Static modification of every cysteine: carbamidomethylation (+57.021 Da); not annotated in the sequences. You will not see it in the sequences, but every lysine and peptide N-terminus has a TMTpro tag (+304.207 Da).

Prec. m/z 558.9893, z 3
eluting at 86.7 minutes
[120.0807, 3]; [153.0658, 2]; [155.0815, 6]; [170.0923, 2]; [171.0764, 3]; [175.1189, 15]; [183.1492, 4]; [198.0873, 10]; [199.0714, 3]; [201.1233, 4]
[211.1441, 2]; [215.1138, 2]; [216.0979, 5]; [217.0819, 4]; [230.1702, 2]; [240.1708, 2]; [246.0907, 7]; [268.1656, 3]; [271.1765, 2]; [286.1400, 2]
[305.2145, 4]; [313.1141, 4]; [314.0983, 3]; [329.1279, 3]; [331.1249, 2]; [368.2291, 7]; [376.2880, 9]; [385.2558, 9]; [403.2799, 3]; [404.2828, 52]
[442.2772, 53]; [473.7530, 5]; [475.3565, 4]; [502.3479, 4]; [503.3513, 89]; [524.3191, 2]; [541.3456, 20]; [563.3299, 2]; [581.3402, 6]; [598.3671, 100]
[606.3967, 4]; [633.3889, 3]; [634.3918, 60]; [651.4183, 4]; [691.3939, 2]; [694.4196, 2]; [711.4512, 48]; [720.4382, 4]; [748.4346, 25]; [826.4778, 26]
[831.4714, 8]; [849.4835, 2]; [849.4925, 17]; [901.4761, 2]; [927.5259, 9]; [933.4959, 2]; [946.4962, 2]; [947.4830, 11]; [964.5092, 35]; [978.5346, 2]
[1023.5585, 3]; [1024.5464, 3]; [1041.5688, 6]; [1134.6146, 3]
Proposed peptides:
- VVMNTDLGVGPIR (0.99)
Mods: only the fixed ones; Calculated monoisotopic mass: 1673.9459 Da; Precursor error: +0.1 ppm; Share of listed intensity explained: 91%; Bond coverage: 11 of 12; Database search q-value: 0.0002; Source protein: Trafficking protein particle complex subunit 1 (Trappc1, Q2KMM2); Residues: 82-94; Neutral mass: 1673.946 Da
Peak annotations:
[120.0807, 3] [?]; [153.0658, 2] [?]; [155.0815, 6] [internal GP]; [170.0923, 2] [?]; [171.0764, 3] [?]; [175.1189, 15] [y1]; [183.1492, 4] [internal PI-CO]; [198.0873, 10] [internal NT-H2O]; [199.0714, 3] [internal TD-H2O]; [201.1233, 4] [?]
[211.1441, 2] [internal PI]; [215.1138, 2] [?]; [216.0979, 5] [internal NT]; [217.0819, 4] [internal TD]; [230.1702, 2] [?]; [240.1708, 2] [?]; [246.0907, 7] [internal MN]; [268.1656, 3] [internal GPI]; [271.1765, 2] [y5^2+]; [286.1400, 2] [internal DLG]
[305.2145, 4] [tag ion]; [313.1141, 4] [internal NTD-H2O]; [314.0983, 3] [?]; [329.1279, 3] [?]; [331.1249, 2] [internal NTD]; [368.2291, 7] [y3-NH3]; [376.2880, 9] [a1]; [385.2558, 9] [y3]; [403.2799, 3] [?]; [404.2828, 52] [b1]
[442.2772, 53] [y4]; [473.7530, 5] [?]; [475.3565, 4] [a2]; [502.3479, 4] [?]; [503.3513, 89] [b2]; [524.3191, 2] [y5-NH3]; [541.3456, 20] [y5]; [563.3299, 2] [?]; [581.3402, 6] [y6-NH3]; [598.3671, 100] [y6]
[606.3967, 4] [a3]; [633.3889, 3] [?]; [634.3918, 60] [b3]; [651.4183, 4] [?]; [691.3939, 2] [?]; [694.4196, 2] [y7-NH3]; [711.4512, 48] [y7]; [720.4382, 4] [a4]; [748.4346, 25] [b4]; [826.4778, 26] [y8]
[831.4714, 8] [b5-H2O]; [849.4835, 2] [b5]; [849.4925, 17] [?]; [901.4761, 2] [?]; [927.5259, 9] [y9]; [933.4959, 2] [?]; [946.4962, 2] [b6-H2O]; [947.4830, 11] [b6-NH3]; [964.5092, 35] [b6]; [978.5346, 2] [?]
[1023.5585, 3] [y10-H2O]; [1024.5464, 3] [y10-NH3]; [1041.5688, 6] [y10]; [1134.6146, 3] [b8]

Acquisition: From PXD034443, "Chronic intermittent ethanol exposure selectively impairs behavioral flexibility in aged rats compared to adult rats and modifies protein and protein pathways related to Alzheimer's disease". In terms of species, the sample is from Rattus norvegicus. Experimental condition: material: hippocampus; time: young adult (8 weeks old at start); tmt mix: ethanol gavage and water gavage rats; fraction: 8. Digestion enzyme: trypsin. The spectra were recorded on Q Exactive HF.